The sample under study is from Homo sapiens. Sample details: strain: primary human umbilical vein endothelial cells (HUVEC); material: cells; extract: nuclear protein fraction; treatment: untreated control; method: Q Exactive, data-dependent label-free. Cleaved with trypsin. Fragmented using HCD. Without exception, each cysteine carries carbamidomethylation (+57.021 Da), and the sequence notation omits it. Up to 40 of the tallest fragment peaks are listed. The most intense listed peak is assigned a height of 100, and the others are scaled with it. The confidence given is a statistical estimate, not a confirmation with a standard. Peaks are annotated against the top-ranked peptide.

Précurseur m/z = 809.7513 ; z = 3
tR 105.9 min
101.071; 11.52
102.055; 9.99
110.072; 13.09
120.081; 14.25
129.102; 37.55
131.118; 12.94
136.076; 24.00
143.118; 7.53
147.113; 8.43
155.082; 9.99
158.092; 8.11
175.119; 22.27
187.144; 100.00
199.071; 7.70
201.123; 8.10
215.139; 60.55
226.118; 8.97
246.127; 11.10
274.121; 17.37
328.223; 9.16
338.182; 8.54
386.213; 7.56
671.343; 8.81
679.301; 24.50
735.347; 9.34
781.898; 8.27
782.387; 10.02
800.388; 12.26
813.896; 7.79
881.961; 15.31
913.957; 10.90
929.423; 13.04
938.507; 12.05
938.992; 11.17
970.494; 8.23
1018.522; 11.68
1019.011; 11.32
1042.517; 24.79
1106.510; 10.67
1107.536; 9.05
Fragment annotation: y1 +R = 175.119, y7 = 735.347, y10 +LEE = 1106.510, y15++ = 813.896, y17++ +SL = 913.957, y18++ +L = 970.494, b2 +TL = 215.139, b3 +L = 328.223, y1-NH3 = 158.092, y4-CH4SO = 386.213, y7-CH4SO = 671.343, y8-CH4SO = 800.388, y10-CH4SO = 1042.517, y15-CH4SO++ = 781.898, y17-CH4SO++ = 881.961, a2 = 187.144, internal GP = 155.082, internal LS = 201.123, internal LC-CO = 246.127, internal LC = 274.121, immonium E = 102.055, immonium H = 110.072
Likeliest peptide: TLLCLSLTGPHKLEEGEVAM[Oxidation]GR
Match confidence: 0.90
Modified residues: oxidation on M20
Theoretical neutral mass: 2426.2298 Da
Precursor error: +0.9 ppm
Explained intensity: 62%
Bonds covered: 8 of 21
Source protein: Protein RRP5 homolog (PDCD11, Q14690)
Residues the ladder does not order: T1-L2, S6-L7, T8-K12, L13-E15, G16-G21